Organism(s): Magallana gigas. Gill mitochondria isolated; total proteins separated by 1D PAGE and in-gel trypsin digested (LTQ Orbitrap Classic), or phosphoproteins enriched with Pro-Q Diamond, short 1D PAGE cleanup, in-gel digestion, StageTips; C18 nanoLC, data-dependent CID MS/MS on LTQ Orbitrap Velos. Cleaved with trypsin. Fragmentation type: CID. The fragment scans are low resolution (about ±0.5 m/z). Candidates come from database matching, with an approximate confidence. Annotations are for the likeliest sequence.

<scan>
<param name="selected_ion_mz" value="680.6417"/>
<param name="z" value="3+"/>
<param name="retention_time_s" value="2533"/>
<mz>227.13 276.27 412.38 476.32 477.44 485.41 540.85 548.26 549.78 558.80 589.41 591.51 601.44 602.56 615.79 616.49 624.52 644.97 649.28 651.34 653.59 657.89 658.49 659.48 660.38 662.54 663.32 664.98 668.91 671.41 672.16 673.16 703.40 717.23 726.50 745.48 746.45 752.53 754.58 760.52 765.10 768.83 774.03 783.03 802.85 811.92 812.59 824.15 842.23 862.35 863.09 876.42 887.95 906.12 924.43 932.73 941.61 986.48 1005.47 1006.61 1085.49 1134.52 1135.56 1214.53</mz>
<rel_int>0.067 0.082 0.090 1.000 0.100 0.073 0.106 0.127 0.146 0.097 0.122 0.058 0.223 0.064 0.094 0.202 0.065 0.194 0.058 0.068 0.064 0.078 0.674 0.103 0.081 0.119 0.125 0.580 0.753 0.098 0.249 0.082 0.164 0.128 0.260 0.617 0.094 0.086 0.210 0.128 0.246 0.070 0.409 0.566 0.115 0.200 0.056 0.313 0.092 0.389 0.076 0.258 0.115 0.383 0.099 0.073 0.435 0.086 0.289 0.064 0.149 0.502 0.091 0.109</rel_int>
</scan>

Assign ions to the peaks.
{"y(4)": 476.32, "y(5)": 589.41, "y(6)": 752.53, "y(8)": 924.43, "y(9)++": 540.85, "y(10)++": 591.51, "y(12)++": 754.58, "y(13)++": 811.92, "y(14)++": 862.35, "y(15)++": 906.12, "y(16)++": 941.61, "b(10)++": 558.80, "b(12)++": 644.97, "b(13)++": 726.50, "b(14)++": 783.03, "y(12)-H2O++": 745.48, "b(10)-H2O++": 549.78, "b(14)-H2O++": 774.03, "y(4) iso1": 477.44}

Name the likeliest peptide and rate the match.
  ASASTDYYTRGDYIPGM(ox)R - very strong, 98%

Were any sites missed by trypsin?
It contains 1, located after R10.

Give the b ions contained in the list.
b10, b12, b13 and b14.

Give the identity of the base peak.
mz=476.32; ion=y(4); description=the last 4 residues (PGMR), charge 1+